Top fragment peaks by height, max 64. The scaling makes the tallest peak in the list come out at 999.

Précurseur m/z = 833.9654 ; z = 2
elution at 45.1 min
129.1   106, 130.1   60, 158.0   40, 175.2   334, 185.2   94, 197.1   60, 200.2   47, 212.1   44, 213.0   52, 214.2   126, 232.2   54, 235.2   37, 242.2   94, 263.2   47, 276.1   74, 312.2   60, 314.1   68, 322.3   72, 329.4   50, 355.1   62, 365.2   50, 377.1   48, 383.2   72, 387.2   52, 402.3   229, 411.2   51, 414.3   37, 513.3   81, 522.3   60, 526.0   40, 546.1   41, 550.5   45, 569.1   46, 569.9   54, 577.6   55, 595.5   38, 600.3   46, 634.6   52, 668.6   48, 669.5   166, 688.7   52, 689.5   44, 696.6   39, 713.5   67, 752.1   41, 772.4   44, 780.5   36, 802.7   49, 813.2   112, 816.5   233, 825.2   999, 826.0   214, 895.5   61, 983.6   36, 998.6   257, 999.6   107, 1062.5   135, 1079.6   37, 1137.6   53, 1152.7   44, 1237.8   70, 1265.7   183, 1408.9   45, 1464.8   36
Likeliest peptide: QISALRPELAGEAGVR (0.99)
PTMs: none | Chemical formula: C71H123N23O23 | Precursor error: +0.0 ppm | Share of listed intensity explained: 52% | Bonds covered: 7 of 15 | Protein match: Carbamoyl phosphate synthase large chain (carB, A0QWS5) | Stretches of unproven order: Q1-I2, S3-L5, P7-E8, L9-A10, G11-E12, A13-V15
Peak annotations:
175.2  y1
402.3  y4
772.4  y8
998.6  y10
713.5  y14 2+
242.2  b2
513.3  b5
669.5  b6
895.5  b8
1079.6  b10
1265.7  b12
1137.6  y11-NH3
1408.9  y14-NH3
312.2  b3-NH3
383.2  b4-NH3
214.2  a2
1237.8  a12
825.2  precursor-H2O 2+
999.6  y10 13C

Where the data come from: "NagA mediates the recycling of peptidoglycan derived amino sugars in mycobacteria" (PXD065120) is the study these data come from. Sampled organism(s): Mycolicibacterium smegmatis. The sample: material: whole cells; medium: Middlebrook 7H9; time: mid-exponential phase (OD600 0.8); genotype: nagA deletion mutant. Enzymatic digestion was performed using trypsin. Tandem mass spectra were obtained on Orbitrap Fusion. MS2 resolution: low (0.5 m/z tolerance).